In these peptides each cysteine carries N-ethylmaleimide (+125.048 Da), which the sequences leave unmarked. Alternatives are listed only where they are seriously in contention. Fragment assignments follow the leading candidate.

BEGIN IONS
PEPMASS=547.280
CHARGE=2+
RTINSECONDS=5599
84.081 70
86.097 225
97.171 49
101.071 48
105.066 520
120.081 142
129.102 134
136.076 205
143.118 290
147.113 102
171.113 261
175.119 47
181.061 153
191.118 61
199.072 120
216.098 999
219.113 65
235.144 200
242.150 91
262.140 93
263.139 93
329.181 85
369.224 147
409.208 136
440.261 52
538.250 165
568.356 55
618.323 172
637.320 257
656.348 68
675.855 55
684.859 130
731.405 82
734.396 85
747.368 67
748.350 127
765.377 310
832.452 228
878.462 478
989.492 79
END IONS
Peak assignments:
- 147.113: y1
- 262.140: y2
- 409.208: y3
- 538.250: y4
- 637.320: y5
- 765.377: y6
- 878.462: y7
- 216.098: b2
- 329.181: b3
- 129.102: y1-H2O
- 747.368: y6-H2O
- 748.350: y6-NH3
- 989.492: y8-NH3
- 199.072: b2-NH3
- 242.150: internal QI
- 84.081: imm K-NH3
- 86.097: imm L/I
- 101.071: imm Q
- 120.081: imm F
Putative peptide: SQIQVEFDK - 0.99
Molecular formula: C48H76N12O17
Theoretical neutral mass: 1092.5451 Da
Intensity explained: 55%
Cleavages seen: 7 of 8
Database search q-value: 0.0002
Measured neutral mass: 1092.545 Da
Order not fixed by the main ion series: S1-Q2

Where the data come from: The biological material was derived from Drosophila melanogaster. Sample conditions: strain: S2R+; material: cells; genotype: control knockdown (lacZ dsRNA). The proteins were cleaved with trypsin. The instrument in this experiment was Q Exactive Plus; ions were fragmented by HCD.